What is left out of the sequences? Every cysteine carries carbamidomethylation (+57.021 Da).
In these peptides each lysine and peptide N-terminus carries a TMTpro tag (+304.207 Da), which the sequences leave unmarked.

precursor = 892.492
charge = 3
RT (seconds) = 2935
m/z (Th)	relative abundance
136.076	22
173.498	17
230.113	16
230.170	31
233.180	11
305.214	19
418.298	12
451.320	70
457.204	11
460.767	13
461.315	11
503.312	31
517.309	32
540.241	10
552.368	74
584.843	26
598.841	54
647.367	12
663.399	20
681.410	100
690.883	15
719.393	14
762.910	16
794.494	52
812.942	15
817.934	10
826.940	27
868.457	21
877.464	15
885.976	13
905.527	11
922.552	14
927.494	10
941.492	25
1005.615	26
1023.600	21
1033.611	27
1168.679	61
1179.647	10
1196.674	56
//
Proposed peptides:
  RFPASGLYPSGSQTQIETK - very high, 99%
Modified residues: only the fixed ones; Molecular formula: C107[13C]14H193N27[15N]4O36; Explained intensity: 83%; Backbone bonds with an ion: 14 of 18; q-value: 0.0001; Stretches of unproven order: F2-G6
Annotated peaks: imm Y at 136.076, internal-QT at 230.113, whole tag at 305.214, y1 at 451.320, internal-PSGSQ at 457.204, b6(2+) at 460.767, b1 at 461.315, b7(2+) at 517.309, y2 at 552.368, b8(2+) at 598.841, b9(2+) at 647.367, y3-H2O at 663.399, y3 at 681.410, b10(2+) at 690.883, b11(2+) at 719.393, b12(2+) at 762.910, y4 at 794.494, b13-H2O(2+) at 817.934, b13(2+) at 826.940, b14-H2O(2+) at 868.457, b14(2+) at 877.464, y5-NH3 at 905.527, y5 at 922.552, b15(2+) at 941.492, a7 at 1005.615, y6 at 1023.600, b7 at 1033.611, a8 at 1168.679, b8-NH3 at 1179.647, b8 at 1196.674

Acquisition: Species: Rattus norvegicus. Sample conditions: material: whole brain. Enzymatic digestion was performed using trypsin. How were the spectra acquired? On Orbitrap Fusion, using HCD.